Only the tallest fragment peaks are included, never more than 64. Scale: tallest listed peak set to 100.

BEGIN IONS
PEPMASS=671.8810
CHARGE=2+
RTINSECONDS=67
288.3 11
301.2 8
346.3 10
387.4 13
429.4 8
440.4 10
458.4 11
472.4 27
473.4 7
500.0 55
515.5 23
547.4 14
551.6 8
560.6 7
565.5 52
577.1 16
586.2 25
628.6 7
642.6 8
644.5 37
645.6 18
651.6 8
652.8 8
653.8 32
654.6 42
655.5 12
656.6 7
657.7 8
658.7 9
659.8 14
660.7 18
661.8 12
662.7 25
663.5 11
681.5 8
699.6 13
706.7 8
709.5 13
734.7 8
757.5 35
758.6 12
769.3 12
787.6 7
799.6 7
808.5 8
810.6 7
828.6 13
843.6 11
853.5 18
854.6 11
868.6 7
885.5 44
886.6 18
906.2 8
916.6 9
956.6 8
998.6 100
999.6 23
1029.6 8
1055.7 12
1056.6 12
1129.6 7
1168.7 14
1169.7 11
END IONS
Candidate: ATTALQLEQVLR
Confidence: 0.99
PTMs: none | Molecular formula: C58H103N17O19 | Monoisotopic mass: 1341.7616 Da | Precursor error: -10.5 ppm | Observed mass: 1341.747 Da | Order taken from the database: A1-A4
Identified fragments:
288.3 y2+
387.4 y3+
515.5 y4+
644.5 y5+
757.5 y6+
885.5 y7+
998.6 y8+
500.0 y8++
458.4 b5+
699.6 b7+
828.6 b8+
956.6 b9+
1055.7 b10+
1168.7 b11+
868.6 y7-NH3+
440.4 b5-H2O+
681.5 b7-H2O+
810.6 b8-H2O+
586.2 y10++ or b6+
645.6 y5+ isotope
758.6 y6+ isotope
886.6 y7+ isotope
999.6 y8+ isotope
1169.7 b11+ isotope

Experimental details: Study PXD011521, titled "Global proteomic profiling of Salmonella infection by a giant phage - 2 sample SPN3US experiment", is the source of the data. The peptides come from proteins digested with trypsin. Data acquired on LTQ Orbitrap Velos. Fragments were measured at unit resolution, so match them within 0.5 m/z.